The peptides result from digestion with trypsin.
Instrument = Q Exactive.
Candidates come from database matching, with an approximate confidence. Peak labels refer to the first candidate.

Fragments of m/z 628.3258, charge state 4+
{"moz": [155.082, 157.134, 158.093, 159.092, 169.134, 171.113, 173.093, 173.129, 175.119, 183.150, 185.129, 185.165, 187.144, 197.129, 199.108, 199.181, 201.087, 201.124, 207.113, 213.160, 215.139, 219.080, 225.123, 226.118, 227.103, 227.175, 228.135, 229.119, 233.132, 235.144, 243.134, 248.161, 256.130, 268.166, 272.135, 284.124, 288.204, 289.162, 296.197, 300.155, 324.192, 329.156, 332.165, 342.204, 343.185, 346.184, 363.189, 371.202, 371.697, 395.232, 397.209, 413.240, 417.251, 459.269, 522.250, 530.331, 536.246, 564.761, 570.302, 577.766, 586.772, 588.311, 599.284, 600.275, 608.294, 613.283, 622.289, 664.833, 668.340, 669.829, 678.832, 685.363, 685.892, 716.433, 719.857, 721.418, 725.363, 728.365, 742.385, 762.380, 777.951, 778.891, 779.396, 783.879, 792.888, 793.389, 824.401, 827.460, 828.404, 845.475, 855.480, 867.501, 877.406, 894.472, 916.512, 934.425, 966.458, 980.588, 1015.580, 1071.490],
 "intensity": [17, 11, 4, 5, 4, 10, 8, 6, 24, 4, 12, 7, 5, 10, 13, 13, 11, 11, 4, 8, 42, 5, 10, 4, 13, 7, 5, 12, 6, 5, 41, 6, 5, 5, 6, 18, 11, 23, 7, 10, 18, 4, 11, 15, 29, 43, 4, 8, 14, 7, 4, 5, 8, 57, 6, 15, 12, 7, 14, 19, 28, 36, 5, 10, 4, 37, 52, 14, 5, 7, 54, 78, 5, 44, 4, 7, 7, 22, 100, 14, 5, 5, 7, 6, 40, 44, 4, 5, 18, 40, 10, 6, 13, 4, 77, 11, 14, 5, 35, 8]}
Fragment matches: 175.119 is y1 | 289.162 is y2 | 346.184 is y3 | 459.269 is y4 | 588.311 is y5 | 685.363 is y6 | 343.185 is y6++ | 742.385 is y7 | 371.697 is y7++ | 371.202 is b3 | 762.380 is b6 | 877.406 is b7 | 934.425 is b8 | 1071.490 is b9 | 536.246 is b9++ | 586.772 is b10++ | 622.289 is b11++ | 678.832 is b12++ | 728.365 is b13++ | 792.888 is b14++ | 828.404 is b15++ | 779.396 is b22+++ | 158.093 is y1-NH3 | 272.135 is y2-NH3 | 329.156 is y3-NH3 | 570.302 is y5-H2O | 668.340 is y6-NH3 | 725.363 is y7-NH3 | 577.766 is b10-H2O++ | 613.283 is b11-H2O++ | 669.829 is b12-H2O++ | 719.857 is b13-NH3++ | 783.879 is b14-H2O++ | 155.082 is int GP | 157.134 is int AI-CO | 171.113 is int IG | 173.093 is int TA | 185.129 is int AI | 185.165 is int IV-CO | 199.108 is int PE-CO | 201.087 is int EA | 201.124 is int DL-CO | 213.160 is int IV | 215.139 is int EL-CO | 225.123 is int EL-H2O | 227.103 is int PE | 229.119 is int DL | 243.134 is int EL | 268.166 is int IGP | 284.124 is int GPE | 300.155 is int VEA | 324.192 is int IVE-H2O | 342.204 is int IVE | 397.209 is int IGPE | 413.240 is int AIVE | 793.389 is b14++ iso1
Putative peptide: RVDLYDDGHTAIVEAIGPELGNR
ID confidence: 0.99
Molecular formula: C108H172N32O37
Cleavages seen: 18 of 22
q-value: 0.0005
Order not fixed by the main ion series: R1-D3, L4-D6